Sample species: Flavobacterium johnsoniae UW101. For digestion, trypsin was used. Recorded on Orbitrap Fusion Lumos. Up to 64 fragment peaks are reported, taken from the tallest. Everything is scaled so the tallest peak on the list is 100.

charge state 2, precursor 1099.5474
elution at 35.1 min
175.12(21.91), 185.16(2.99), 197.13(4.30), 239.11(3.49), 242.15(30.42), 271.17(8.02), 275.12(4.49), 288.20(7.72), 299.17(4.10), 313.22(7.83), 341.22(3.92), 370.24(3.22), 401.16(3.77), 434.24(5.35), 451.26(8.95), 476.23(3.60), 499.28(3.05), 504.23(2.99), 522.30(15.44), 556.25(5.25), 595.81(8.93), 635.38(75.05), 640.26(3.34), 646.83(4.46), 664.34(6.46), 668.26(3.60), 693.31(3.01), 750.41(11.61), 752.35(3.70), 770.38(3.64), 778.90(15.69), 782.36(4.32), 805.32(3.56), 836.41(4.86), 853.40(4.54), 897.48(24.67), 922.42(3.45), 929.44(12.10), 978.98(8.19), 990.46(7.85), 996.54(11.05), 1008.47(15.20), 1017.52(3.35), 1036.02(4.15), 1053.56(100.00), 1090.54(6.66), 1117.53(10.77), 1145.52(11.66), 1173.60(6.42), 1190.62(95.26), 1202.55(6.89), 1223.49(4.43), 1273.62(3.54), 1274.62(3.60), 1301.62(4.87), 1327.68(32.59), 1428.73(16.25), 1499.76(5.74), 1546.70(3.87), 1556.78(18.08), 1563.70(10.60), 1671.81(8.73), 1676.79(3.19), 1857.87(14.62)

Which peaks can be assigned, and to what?
y1 +R (175.12), y2 +L (288.20), y3 +Y (451.26), y4 +A (522.30), y5 +I (635.38), y6 +D (750.41), y7 +F (897.48), y8 +V (996.54), y9 +G (1053.56), y10 +H (1190.62), y10 2+ (595.81), y11 +H (1327.68), y11 2+ (664.34), y12 +T (1428.73), y13 +A (1499.76), y14 +G (1556.78), y14 2+ (778.90), y15 +D (1671.81), y15 2+ (836.41), y17 +GE (1857.87), y17 2+ (929.44), y18 2+ +V (978.98), b3 +AGL (242.15), b4 +V (341.22), b11 (1008.47), b12 +H (1145.52), b13 +G (1202.55), b14 +V (1301.62), b16 +FD (1563.70), b16 2+ (782.36), b17 +I (1676.79), y2-NH3 (271.17), y3-NH3 (434.24), y10-NH3 (1173.60), y14-NH3 2+ (770.38), b9-H2O (752.35), b10-H2O (853.40), b11-H2O (990.46), a4 (313.22), a12 (1117.53), a14 (1273.62), prec-H2O 2+ (1090.54), internal TH (239.11), internal HH (275.12), internal VGED (401.16), a14 13C (1274.62)

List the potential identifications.
AGLVGEDGATHHGVFDIAYLR
Probability: 0.99

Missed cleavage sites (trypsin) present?
None.

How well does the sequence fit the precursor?
A theoretical m/z of 1099.5531 puts the error at -5.2 ppm.